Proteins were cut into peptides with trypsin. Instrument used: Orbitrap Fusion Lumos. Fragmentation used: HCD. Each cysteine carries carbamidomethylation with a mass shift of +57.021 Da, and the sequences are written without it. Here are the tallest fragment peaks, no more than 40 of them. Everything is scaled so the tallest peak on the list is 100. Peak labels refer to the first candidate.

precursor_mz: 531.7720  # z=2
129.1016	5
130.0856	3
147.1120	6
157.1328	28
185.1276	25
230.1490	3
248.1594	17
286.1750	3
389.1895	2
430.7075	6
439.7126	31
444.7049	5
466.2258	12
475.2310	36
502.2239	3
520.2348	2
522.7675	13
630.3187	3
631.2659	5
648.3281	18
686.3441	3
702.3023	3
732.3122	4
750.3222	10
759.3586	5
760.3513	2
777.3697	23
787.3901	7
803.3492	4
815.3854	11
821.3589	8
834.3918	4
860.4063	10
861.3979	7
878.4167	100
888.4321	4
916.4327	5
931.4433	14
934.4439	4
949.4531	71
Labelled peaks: {"147.11": "y1 +K", "248.16": "y2 +T", "648.33": "y5 +DRE", "777.37": "y6 +E", "389.19": "y6^2", "878.42": "y7 +T", "439.71": "y7^2", "949.45": "y8 +A", "475.23": "y8^2", "185.13": "b2 +IA", "286.18": "b3 +T", "686.34": "b6 +EDR", "815.39": "b7 +E", "916.43": "b8 +T", "129.10": "y1-H2O", "130.09": "y1-NH3", "230.15": "y2-H2O", "630.32": "y5-H2O", "759.36": "y6-H2O", "860.41": "y7-H2O", "861.40": "y7-NH3", "430.71": "y7-H2O^2", "931.44": "y8-H2O", "466.23": "y8-H2O^2", "157.13": "a2", "787.39": "a7", "888.43": "a8", "522.77": "p-H2O^2", "502.22": "internal TEDR"}
Interpretation: IATEDRETK [99%]
Formula: C43H75N13O18
Theoretical neutral mass: 1061.5353 Da
Mass error: -5.5 ppm
Share of listed intensity explained: 90%
Observed mass: 1061.529 Da
Order taken from the database: D5-R6